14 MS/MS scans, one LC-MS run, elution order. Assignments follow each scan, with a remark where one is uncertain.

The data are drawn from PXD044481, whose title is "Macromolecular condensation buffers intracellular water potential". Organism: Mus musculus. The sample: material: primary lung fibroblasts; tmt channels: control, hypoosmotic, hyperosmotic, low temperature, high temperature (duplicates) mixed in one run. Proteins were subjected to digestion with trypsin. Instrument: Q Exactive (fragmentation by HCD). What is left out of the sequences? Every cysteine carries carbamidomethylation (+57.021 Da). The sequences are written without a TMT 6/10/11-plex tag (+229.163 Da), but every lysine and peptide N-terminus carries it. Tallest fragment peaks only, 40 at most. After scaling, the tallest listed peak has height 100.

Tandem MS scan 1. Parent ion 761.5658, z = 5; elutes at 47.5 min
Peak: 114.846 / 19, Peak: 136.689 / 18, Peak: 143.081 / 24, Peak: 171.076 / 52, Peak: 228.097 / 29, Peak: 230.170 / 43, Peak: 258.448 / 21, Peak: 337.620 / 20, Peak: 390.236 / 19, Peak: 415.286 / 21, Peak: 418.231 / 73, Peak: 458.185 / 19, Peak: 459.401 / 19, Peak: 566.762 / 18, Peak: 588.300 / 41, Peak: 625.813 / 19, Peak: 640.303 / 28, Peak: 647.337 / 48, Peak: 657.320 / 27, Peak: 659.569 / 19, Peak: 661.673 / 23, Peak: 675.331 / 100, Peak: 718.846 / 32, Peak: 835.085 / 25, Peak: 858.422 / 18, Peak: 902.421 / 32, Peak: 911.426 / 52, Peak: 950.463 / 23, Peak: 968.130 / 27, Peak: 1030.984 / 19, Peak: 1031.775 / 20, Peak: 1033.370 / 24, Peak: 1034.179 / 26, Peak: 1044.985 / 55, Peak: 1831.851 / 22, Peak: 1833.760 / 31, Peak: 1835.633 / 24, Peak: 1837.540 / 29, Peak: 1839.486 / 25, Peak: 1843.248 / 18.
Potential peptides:
1. GMP(ox)GSP(ox)GGP(ox)GNDGKP(ox)GPP(ox)GSQGESGRP(ox)GP(ox)PGPSGPR (0.40)
Peaks accounted for: {"P(ox)G-28 internal": 143.081, "P(ox)G internal": 171.076, "P(ox)GG internal": 228.097, "tag ion": 230.170, "a2": 390.236, "GK internal": 415.286, "b2": 418.231, "b4": 588.300, "y13^2": 625.813, "y20^3": 640.303, "a5": 647.337, "b5-18": 657.320, "b5": 675.331, "y15^2": 718.846, "y24^3": 835.085, "b14^2": 858.422, "b8": 902.421, "y19^2": 911.426, "y10": 950.463, "y28^3": 968.130, "y22^2": 1044.985}

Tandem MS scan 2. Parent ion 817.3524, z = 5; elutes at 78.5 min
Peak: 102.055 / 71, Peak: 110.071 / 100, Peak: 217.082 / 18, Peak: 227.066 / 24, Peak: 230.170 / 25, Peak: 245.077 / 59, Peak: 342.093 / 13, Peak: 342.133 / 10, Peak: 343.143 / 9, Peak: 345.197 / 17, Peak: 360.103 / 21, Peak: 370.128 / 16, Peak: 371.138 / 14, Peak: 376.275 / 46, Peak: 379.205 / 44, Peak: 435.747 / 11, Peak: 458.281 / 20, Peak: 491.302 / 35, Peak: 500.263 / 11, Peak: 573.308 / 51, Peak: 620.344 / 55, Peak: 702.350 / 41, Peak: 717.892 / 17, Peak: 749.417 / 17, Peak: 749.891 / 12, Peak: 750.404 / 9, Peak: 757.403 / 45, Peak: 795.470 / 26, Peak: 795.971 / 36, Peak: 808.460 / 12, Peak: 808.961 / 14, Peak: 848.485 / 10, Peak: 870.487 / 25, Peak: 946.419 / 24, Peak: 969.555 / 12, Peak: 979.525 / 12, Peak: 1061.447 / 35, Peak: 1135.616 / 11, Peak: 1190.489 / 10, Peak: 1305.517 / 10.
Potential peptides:
1. DLDEDEDEDEDDVGEHEDDHP(ox)GMEVVLHEDK as its M+2 isotope (0.75)
2. DLDEDEDEDEDDVGEHEDDHPGM(ox)EVVLHEDK as its M+2 isotope (0.25)
The peaks do not settle the modification site.
Peaks accounted for for the first candidate: {"imm(E)": 102.055, "imm(H)": 110.071, "DE-28 internal": 217.082, "DE-18 internal": 227.066, "tag ion": 230.170, "DE internal": 245.077, "DED-18 internal": 342.093, "b1": 345.197, "DED internal": 360.103, "y1": 376.275, "y4^2": 379.205, "y5^2": 435.747, "b2": 458.281, "y2": 491.302, "y11^3": 500.263, "b3": 573.308, "y3": 620.344, "b4": 702.350, "y11^2": 749.891, "y4": 757.403, "y5": 870.487, "b6": 946.419, "y6": 969.555, "b7": 1061.447, "b8": 1190.489, "b9": 1305.517}

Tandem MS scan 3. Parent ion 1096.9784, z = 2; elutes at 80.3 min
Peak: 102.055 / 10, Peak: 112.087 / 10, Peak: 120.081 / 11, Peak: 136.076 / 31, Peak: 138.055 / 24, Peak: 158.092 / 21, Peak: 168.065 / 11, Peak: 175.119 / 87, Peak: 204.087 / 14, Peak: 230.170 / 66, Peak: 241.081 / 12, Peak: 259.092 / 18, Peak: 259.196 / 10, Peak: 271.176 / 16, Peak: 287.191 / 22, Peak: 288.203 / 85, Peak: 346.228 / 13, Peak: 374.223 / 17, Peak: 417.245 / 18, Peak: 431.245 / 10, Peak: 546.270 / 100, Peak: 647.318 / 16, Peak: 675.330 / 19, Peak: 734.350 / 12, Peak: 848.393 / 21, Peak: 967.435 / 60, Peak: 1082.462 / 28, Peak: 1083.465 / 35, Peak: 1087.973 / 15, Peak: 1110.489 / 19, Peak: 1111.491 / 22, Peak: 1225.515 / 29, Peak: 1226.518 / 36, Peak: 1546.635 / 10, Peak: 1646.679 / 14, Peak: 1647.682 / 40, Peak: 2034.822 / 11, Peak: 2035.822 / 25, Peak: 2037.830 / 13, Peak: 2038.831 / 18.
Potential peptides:
1. GSGDTSNFDDYEEEEIR as its M+1 isotope (0.99)
Modifications: only the fixed ones; Formula: C88[13C]4H135N22[15N]O39; Calculated monoisotopic mass: 2190.9392 Da
Peaks accounted for: {"imm(E)": 102.055, "imm(R-17)": 112.087, "imm(F)": 120.081, "imm(Y)": 136.076, "y1-17": 158.092, "y1": 175.119, "tag ion": 230.170, "EE-18 internal": 241.081, "EE internal": 259.092, "a1": 259.196, "y2-17": 271.176, "b1": 287.191, "y2": 288.203, "a2": 346.228, "b2": 374.223, "y3": 417.245, "b3": 431.245, "b4": 546.270, "b5": 647.318, "y5": 675.330, "b6": 734.350, "b7": 848.393, "y7": 967.435, "y8": 1082.462, "y8+i": 1083.465, "b9": 1110.489, "b9+i": 1111.491, "b10": 1225.515, "b10+i": 1226.518}

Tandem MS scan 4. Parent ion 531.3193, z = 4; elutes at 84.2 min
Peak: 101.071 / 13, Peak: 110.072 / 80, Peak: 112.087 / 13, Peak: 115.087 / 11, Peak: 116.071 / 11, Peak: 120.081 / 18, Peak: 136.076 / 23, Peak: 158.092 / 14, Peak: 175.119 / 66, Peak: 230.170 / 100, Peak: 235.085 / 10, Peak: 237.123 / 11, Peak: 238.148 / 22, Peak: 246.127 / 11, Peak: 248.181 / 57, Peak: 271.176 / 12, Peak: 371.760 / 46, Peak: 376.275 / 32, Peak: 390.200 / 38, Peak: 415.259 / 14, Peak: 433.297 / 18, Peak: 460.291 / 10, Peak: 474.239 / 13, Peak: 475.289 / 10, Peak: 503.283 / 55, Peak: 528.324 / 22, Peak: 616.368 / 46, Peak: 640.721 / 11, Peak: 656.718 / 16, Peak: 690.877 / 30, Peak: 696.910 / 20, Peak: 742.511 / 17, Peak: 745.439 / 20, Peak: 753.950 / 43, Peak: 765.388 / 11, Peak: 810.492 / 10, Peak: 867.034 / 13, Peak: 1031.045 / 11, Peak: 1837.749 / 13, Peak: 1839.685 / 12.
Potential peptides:
1. CILPPTRPTDKPLR (0.90)
Modifications: only the fixed ones; Formula: C89[13C]8H166N24[15N]2O24S; Calculated monoisotopic mass: 2121.2498 Da; Precursor error: -0.8 ppm; Specificity: one end was not made by the enzyme
Peaks accounted for: {"imm(R-17)": 112.087, "y1-17": 158.092, "y1": 175.119, "tag ion": 230.170, "y2-17": 271.176, "y4^2": 371.760, "b1": 390.200, "a2": 475.289, "b2": 503.283, "y7^2": 528.324, "b3": 616.368, "b10^2": 690.877, "y10-17^2": 696.910, "y4": 742.511, "y11-17^2": 745.439, "y11^2": 753.950, "y12^2": 810.492, "y13^2": 867.034}

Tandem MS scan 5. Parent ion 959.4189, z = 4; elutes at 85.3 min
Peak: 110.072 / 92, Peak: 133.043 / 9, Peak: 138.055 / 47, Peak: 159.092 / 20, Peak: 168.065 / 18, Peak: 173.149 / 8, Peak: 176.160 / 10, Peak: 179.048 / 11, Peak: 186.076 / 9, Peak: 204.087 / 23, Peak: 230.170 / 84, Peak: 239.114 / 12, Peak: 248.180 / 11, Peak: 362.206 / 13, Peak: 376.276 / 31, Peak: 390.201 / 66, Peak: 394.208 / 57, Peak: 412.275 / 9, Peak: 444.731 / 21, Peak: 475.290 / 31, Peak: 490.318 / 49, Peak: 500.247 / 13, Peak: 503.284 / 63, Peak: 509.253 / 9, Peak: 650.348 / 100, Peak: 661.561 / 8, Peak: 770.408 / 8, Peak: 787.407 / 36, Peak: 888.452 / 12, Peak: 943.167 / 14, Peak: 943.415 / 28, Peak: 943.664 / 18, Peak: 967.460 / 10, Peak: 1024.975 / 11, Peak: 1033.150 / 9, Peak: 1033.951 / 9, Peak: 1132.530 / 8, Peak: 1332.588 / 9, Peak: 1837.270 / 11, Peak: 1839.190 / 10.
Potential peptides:
1. CIPM(ox)SWTCDKEDDCENGEDETHCNK as its M+1 isotope (0.70)
2. CIP(ox)MSWTCDKEDDCENGEDETHCNK as its M+1 isotope (0.10)
3. CIPM(ox)SWTCDKEDDCEN(deam)GEDETHCNK (0.05)
Peaks accounted for for the first candidate: {"imm(H)": 110.072, "imm(C(cam))": 133.043, "imm(W)": 159.092, "tag ion": 230.170, "TH internal": 239.114, "a1": 362.206, "y1": 376.276, "b1": 390.201, "y4^2": 394.208, "y5^2": 444.731, "a2": 475.290, "y2": 490.318, "y6-18^2": 500.247, "b2": 503.284, "y6^2": 509.253, "y3": 650.348, "b5-64": 770.408, "y4": 787.407, "y5": 888.452, "parent-64^4": 943.167, "parent-64^4+i": 943.415, "parent-64^4+2i": 943.664, "y7": 1132.530, "b9-64": 1332.588}

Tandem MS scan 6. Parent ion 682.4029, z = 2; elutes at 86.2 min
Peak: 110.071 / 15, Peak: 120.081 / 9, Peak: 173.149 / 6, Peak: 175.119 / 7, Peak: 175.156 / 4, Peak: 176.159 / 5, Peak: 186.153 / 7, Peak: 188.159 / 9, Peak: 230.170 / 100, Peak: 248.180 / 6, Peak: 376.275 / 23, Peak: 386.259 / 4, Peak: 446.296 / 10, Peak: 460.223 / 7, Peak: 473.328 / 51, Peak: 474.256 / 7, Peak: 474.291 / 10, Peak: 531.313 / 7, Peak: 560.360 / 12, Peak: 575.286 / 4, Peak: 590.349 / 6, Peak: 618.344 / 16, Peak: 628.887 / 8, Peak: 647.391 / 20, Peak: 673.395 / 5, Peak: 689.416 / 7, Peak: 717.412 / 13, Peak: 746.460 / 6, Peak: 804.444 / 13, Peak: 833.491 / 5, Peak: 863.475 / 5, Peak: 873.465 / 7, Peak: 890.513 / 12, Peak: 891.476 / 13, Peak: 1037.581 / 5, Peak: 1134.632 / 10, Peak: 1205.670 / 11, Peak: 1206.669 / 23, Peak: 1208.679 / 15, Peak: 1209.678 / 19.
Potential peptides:
1. PFGSVSSPK (0.99)
Modifications: only the fixed ones; Formula: C57[13C]8H104N12[15N]2O17; Calculated monoisotopic mass: 1362.7913 Da; Precursor error: -0.0 ppm
Peaks accounted for: {"imm(F)": 120.081, "tag ion": 230.170, "y1": 376.275, "a2": 446.296, "y2": 473.328, "b2": 474.291, "b3": 531.313, "y3": 560.360, "a4": 590.349, "b4": 618.344, "y4": 647.391, "parent-18^2": 673.395, "a5": 689.416, "b5": 717.412, "y5": 746.460, "b6": 804.444, "y6": 833.491, "a7": 863.475, "b7-18": 873.465, "y7": 890.513, "b7": 891.476, "y8": 1037.581}

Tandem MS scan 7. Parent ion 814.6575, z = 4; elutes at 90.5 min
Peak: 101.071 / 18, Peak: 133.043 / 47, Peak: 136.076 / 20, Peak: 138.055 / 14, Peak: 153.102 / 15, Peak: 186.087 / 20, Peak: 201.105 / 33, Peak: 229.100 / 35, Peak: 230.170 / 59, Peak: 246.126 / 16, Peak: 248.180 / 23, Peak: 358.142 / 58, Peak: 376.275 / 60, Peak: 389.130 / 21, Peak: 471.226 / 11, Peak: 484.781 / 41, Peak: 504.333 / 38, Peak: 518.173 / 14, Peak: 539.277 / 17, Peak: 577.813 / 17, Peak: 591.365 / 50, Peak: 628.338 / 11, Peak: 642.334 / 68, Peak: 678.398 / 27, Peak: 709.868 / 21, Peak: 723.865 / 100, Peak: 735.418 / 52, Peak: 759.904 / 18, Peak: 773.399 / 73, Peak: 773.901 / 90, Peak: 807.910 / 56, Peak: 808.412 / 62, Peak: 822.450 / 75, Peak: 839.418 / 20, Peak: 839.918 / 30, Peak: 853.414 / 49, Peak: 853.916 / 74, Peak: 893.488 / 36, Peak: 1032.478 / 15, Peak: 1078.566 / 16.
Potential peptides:
1. KHEDGEEYVCPMELGQASGSSQK as its M+2 isotope (0.99)
Modifications: only the fixed ones; Formula: C129[13C]12H224N33[15N]3O47S2; Calculated monoisotopic mass: 3252.6000 Da
Peaks accounted for: {"imm(Q)": 101.071, "imm(C(cam))": 133.043, "imm(Y)": 136.076, "GQ internal": 186.087, "PM-28 internal": 201.105, "PM internal": 229.100, "tag ion": 230.170, "PME internal": 358.142, "y1": 376.275, "CPM internal": 389.130, "PMEL internal": 471.226, "b4^2": 484.781, "y2": 504.333, "CPME internal": 518.173, "b6^2": 577.813, "y3": 591.365, "b7^2": 642.334, "y4": 678.398, "b8^2": 723.865, "y5": 735.418, "b9^2": 773.399, "b9^2+i": 773.901, "y6": 822.450, "b10^2": 853.414, "b10^2+i": 853.916, "y7": 893.488, "y9": 1078.566}

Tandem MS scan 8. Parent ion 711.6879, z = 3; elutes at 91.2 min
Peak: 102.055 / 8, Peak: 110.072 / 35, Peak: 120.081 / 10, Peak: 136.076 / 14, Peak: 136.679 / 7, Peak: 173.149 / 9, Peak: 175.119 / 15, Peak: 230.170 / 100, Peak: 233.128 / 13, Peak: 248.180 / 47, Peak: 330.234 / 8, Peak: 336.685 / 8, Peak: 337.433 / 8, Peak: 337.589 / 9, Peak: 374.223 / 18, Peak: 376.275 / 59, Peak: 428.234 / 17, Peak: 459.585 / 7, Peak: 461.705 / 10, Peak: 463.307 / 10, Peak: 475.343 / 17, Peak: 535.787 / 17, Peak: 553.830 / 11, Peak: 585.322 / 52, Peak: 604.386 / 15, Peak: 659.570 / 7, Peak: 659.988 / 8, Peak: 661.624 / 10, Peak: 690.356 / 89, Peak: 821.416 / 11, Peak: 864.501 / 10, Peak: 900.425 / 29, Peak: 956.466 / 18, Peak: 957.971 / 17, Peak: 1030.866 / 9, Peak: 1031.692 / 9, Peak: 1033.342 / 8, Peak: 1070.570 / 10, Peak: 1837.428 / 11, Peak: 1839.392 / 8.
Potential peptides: none found

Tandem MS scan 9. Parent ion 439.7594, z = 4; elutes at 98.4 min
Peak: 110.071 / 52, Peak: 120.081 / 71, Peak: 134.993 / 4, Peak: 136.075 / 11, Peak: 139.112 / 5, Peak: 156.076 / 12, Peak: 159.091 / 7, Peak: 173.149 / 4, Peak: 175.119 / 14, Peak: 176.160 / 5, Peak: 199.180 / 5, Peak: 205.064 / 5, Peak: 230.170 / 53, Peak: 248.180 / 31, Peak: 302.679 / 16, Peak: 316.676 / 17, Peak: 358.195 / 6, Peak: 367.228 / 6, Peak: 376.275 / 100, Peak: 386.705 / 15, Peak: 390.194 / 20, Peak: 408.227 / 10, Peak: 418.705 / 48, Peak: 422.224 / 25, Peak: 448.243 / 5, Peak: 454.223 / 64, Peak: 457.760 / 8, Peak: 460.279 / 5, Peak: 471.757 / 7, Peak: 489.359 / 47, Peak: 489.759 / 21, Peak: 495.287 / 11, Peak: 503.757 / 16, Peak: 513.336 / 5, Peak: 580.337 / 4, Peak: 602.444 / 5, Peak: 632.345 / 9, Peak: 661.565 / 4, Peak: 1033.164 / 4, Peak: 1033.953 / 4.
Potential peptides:
1. HQHM(ox)GAVFLLK as its M+1 isotope (0.99)
Modifications: oxidation on M4; Formula: C75[13C]8H133N19[15N]2O18S; Calculated monoisotopic mass: 1754.0067 Da
Peaks accounted for: {"imm(H)": 110.071, "imm(F)": 120.081, "M(ox)G internal": 205.064, "tag ion": 230.170, "b3^2": 316.676, "b1": 367.228, "y1": 376.275, "b4^2": 390.194, "b5^2": 418.705, "b6^2": 454.223, "y2": 489.359, "b2": 495.287, "b7^2": 503.757, "y3": 602.444, "b3": 632.345}

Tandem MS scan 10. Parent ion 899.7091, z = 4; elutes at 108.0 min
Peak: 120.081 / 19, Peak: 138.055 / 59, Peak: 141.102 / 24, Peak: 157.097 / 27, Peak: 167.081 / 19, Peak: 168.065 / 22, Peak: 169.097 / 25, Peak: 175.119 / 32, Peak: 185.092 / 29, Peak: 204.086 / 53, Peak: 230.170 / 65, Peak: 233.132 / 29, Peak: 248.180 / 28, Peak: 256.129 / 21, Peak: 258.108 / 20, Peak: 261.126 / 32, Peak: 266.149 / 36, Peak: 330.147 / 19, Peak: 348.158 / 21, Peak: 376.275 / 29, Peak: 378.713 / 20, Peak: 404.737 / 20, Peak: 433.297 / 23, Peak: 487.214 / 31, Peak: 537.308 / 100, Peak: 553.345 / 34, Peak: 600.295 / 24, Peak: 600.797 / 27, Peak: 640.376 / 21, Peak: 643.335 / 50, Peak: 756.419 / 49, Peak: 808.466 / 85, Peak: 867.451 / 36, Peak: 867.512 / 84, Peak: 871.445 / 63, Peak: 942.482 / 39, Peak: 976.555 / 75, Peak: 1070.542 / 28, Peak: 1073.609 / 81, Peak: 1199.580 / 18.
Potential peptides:
1. ANNNIDAQETSIM(ox)ISVSPSTNSPPAPASPAPIR as its M+3 isotope (0.65)
2. ANNNIDAQETSIMISVSP(ox)STNSPPAPASPAPIR as its M+3 isotope (0.20)
The peaks do not settle the modification site.
Peaks accounted for for the first candidate: {"PA-28 internal": 141.102, "SP-28 internal": 157.097, "SP-18 internal": 167.081, "PA internal": 169.097, "y1": 175.119, "SP internal": 185.092, "tag ion": 230.170, "IM(ox)-28 internal": 233.132, "PAS internal": 256.129, "QE internal": 258.108, "IM(ox) internal": 261.126, "PPA internal": 266.149, "SIM(ox)-18 internal": 330.147, "SIM(ox) internal": 348.158, "y8^2": 404.737, "PSTNS internal": 487.214, "y11^2": 537.308, "y5": 553.345, "y6": 640.376, "b4": 643.335, "b5": 756.419, "y8": 808.466, "b6": 871.445, "b7": 942.482, "y10": 976.555, "b8": 1070.542, "y11": 1073.609, "b9": 1199.580}

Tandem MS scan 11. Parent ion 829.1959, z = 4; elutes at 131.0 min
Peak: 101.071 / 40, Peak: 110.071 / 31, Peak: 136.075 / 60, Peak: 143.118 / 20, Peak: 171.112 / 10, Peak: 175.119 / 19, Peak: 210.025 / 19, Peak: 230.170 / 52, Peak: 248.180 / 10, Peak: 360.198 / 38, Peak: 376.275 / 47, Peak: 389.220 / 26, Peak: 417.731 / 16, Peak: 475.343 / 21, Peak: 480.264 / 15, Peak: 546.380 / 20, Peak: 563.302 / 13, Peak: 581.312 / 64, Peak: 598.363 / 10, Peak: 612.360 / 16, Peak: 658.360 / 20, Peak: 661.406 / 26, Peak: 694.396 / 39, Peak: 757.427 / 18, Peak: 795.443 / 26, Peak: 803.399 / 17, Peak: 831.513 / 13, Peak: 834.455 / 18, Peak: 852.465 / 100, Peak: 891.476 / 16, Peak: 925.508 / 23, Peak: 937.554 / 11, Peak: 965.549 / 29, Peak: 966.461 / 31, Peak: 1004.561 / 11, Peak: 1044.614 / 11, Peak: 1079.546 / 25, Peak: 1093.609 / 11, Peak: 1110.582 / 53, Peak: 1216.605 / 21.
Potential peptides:
1. SYTITGLQPGTDYKIHLYTLNDNAR as its M+1 isotope (0.99)
Modifications: only the fixed ones; Formula: C143[13C]8H236N36[15N]2O45; Calculated monoisotopic mass: 3311.7556 Da
Peaks accounted for: {"imm(Q)": 101.071, "imm(H)": 110.071, "imm(Y)": 136.075, "GL-28 internal": 143.118, "GL internal": 171.112, "y1": 175.119, "tag ion": 230.170, "y3": 360.198, "b2": 480.264, "b3-18": 563.302, "b3": 581.312, "b4": 694.396, "b5": 795.443, "y7": 803.399, "b6-18": 834.455, "b6": 852.465, "PGTDYK internal": 891.476, "y13^2": 925.508, "a7": 937.554, "b7": 965.549, "y8": 966.461, "y9": 1079.546, "b8": 1093.609, "y17^2": 1110.582, "y10": 1216.605}

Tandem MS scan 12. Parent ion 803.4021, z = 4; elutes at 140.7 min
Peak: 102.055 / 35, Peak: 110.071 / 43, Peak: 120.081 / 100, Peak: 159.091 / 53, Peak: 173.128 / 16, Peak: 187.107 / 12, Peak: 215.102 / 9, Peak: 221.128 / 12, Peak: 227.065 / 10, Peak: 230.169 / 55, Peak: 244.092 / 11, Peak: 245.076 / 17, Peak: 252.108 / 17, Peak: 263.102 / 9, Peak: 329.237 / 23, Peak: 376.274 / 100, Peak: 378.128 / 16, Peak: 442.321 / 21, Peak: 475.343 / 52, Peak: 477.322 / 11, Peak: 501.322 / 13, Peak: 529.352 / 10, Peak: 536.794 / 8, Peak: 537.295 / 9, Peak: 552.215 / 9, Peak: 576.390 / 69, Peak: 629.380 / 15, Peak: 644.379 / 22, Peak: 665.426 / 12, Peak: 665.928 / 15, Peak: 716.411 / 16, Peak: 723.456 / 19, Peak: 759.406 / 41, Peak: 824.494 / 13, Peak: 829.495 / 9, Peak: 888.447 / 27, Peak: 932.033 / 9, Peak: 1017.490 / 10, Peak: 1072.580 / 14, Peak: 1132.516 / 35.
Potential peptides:
1. VLSDDEEDVDFDIIHNANDTFTVK as its M+1 isotope (0.95)
Modifications: only the fixed ones; Formula: C135[13C]8H219N31[15N]2O50; Calculated monoisotopic mass: 3208.5818 Da
Peaks accounted for: {"imm(E)": 102.055, "imm(H)": 110.071, "imm(F)": 120.081, "DV-28 internal": 187.107, "DV internal": 215.102, "DE-18 internal": 227.065, "tag ion": 230.169, "DE internal": 245.076, "HN internal": 252.108, "DF internal": 263.102, "b1": 329.237, "y1": 376.274, "DFD internal": 378.128, "b2": 442.321, "y2": 475.343, "b3": 529.352, "y3": 576.390, "b4": 644.379, "y4": 723.456, "b5": 759.406, "b6": 888.447, "b7": 1017.490, "b8": 1132.516}

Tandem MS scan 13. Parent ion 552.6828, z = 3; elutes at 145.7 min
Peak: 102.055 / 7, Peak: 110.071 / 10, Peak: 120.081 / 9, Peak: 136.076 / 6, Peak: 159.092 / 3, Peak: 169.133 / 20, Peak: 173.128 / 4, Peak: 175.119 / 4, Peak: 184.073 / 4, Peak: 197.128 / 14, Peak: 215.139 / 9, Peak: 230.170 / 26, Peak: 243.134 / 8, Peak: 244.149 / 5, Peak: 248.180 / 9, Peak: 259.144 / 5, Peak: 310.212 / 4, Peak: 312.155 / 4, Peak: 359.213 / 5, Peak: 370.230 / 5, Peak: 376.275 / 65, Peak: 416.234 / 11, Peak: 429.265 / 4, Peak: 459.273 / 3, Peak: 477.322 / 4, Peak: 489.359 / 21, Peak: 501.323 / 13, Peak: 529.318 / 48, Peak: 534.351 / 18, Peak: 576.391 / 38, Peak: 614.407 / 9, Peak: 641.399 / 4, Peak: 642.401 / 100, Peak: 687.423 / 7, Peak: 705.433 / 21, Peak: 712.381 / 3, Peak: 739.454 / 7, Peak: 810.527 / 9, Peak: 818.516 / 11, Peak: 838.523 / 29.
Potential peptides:
1. Q(deam)GLLPVLESLK (0.99)
Modifications: deamidation on Q1; Formula: C71[13C]8H136N14[15N]2O21; Calculated monoisotopic mass: 1655.0275 Da; Precursor error: -0.6 ppm
Peaks accounted for: {"imm(E)": 102.055, "PV-28 internal": 169.133, "PV internal": 197.128, "LE-28 internal": 215.139, "tag ion": 230.170, "LE internal": 243.134, "LPV internal": 310.212, "b1": 359.213, "y1": 376.275, "b2": 416.234, "y2": 489.359, "a3": 501.323, "b3": 529.318, "y3": 576.391, "a4": 614.407, "b4": 642.401, "y4-18": 687.423, "y4": 705.433, "b5": 739.454, "a6": 810.527, "y5": 818.516, "b6": 838.523}

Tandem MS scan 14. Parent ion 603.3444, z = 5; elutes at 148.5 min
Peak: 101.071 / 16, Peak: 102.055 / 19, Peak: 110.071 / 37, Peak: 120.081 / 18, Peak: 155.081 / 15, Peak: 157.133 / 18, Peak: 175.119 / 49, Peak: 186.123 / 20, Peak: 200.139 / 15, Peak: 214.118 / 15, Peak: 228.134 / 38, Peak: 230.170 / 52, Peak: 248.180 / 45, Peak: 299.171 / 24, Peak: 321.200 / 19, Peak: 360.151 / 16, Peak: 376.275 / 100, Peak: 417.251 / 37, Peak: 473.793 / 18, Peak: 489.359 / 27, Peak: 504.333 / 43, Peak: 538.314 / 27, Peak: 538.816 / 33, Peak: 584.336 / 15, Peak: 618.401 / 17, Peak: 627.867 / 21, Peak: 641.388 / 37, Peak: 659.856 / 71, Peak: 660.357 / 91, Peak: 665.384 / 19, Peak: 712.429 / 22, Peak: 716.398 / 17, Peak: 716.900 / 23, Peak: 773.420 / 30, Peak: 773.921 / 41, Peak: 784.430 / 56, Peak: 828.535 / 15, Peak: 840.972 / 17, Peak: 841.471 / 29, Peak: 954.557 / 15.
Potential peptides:
1. MKDLEENLN(deam)IAINVIEAHQK as its M+2 isotope (0.55)
2. MKDLEENLNIAINVIEAHQK as its M+3 isotope (0.20)
3. MKDLEENLNIAIN(deam)VIEAHQK as its M+2 isotope (0.10)
A deamidated peptide is hard to tell from a heavier isotope of the unmodified one.
Peaks accounted for for the first candidate: {"imm(Q)": 101.071, "imm(E)": 102.055, "imm(H)": 110.071, "NV-28 internal": 186.123, "NL-28 internal": 200.139, "NV internal": 214.118, "NL internal": 228.134, "tag ion": 230.170, "AIN internal": 299.171, "y3^2": 321.200, "y1": 376.275, "b3^2": 417.251, "b4^2": 473.793, "y2": 504.333, "b5^2": 538.314, "b5^2+i": 538.816, "y8^2": 584.336, "y3": 641.388, "b7^2": 659.856, "b7^2+i": 660.357, "y4": 712.429, "b8^2": 716.398, "b8^2+i": 716.900, "y5": 841.471, "y6": 954.557}